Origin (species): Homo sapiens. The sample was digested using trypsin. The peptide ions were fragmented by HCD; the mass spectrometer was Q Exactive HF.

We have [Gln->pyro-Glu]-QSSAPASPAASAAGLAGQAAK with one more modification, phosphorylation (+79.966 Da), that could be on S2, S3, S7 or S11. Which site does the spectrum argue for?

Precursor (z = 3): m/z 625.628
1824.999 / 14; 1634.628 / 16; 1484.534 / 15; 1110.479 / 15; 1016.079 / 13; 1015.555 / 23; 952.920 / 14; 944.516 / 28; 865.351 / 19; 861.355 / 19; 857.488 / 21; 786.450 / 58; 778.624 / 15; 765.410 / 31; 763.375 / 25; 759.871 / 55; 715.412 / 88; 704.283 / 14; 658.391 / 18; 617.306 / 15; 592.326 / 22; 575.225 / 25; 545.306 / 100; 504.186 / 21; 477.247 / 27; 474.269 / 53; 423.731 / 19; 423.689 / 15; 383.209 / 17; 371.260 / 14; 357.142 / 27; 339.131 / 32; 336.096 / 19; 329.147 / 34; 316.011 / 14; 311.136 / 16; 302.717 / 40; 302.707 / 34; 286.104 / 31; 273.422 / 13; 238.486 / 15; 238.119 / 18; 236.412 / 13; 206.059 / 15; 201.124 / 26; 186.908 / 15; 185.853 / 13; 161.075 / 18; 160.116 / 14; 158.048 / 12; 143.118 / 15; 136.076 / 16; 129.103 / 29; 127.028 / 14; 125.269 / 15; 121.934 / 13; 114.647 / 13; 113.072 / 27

Judged by b3 at 286.104, b4 at 357.142 and y17 2+ at 759.871, the fit is to S7 and not to S3. A fit to y14 2+ at 592.326, y11 at 944.516 and y12 at 1015.555 is obtained with S7 and not with S11. Take b3 at 286.104, b4 at 357.142 and y17 2+ at 759.871: this evidence fits S7 and not S2. Localized to S7: [Gln->pyro-Glu]-QSSAPAS[Phospho]PAASAAGLAGQAAK.

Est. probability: 99%
Peak annotations: y1-H2O at 129.103, y2-NH3 at 201.124, b3 at 286.104, a4 at 329.147, internal-PAS[Phospho] at 336.096, b4-H2O at 339.131, b4 at 357.142, y5 at 474.269, internal-PAS[Phospho]PA at 504.186, y6 at 545.306, internal-PAS[Phospho]PAA at 575.225, y14 2+ at 592.326, y7 at 658.391, y8 at 715.412, y17 2+ at 759.871, y9 at 786.450, y10 at 857.488, y11 at 944.516, y12 at 1015.555